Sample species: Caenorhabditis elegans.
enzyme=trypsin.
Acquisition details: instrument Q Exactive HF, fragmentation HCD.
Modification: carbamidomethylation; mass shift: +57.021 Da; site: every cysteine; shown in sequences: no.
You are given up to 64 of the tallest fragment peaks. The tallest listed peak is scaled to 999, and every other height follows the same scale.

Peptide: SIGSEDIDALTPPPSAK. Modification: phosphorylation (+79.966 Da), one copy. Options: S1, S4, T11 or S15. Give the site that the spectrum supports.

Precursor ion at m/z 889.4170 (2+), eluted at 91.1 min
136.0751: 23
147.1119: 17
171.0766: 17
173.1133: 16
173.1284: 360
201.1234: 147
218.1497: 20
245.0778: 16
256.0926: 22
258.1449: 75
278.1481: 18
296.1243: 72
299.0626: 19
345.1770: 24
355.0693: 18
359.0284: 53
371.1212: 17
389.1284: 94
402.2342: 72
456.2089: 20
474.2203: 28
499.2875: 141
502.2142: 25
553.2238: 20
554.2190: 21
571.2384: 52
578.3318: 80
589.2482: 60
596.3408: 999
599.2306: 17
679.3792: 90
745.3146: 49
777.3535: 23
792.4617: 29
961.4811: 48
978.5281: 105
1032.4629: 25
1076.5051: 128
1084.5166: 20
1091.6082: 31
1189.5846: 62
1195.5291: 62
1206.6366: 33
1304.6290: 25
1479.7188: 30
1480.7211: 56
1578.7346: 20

Checked against y(4) at 402.2342, y(5) at 499.2875 and y(6) at 596.3408: T11 fits, no fit for S15. Ion evidence (b(6) at 589.2482, y(10) at 1076.5051 and y(11) at 1189.5846) fits T11, not S4. With the modification on T11 there is a fit to b(3) at 258.1449, y(10) at 1076.5051 and y(11) at 1189.5846; with it on S1 there is not. Localized to T11: SIGSEDIDALT[+79.9663]PPPSAK.

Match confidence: 0.99
Ions assigned: y(1) = 147.11, a(2) = 173.13, b(2) = 201.12, y(2) = 218.15, internal ED = 245.08, b(3) = 258.14, b(4) = 345.18, internal GSED = 389.13, y(4) = 402.23, b(5)-H2O = 456.21, b(5) = 474.22, y(5) = 499.29, b(6)-H2O = 571.24, y(6)-H2O = 578.33, b(6) = 589.25, y(6) = 596.34, y(7)-H3PO4 = 679.38, y(7) = 777.35, y(8)-H3PO4 = 792.46, y(9) = 961.48, y(10)-H3PO4 = 978.53, y(10) = 1076.51, b(11)-H3PO4 = 1084.52, y(11)-H3PO4 = 1091.61, y(11) = 1189.58, y(12)-H3PO4 = 1206.64, y(15)-H3PO4 = 1479.72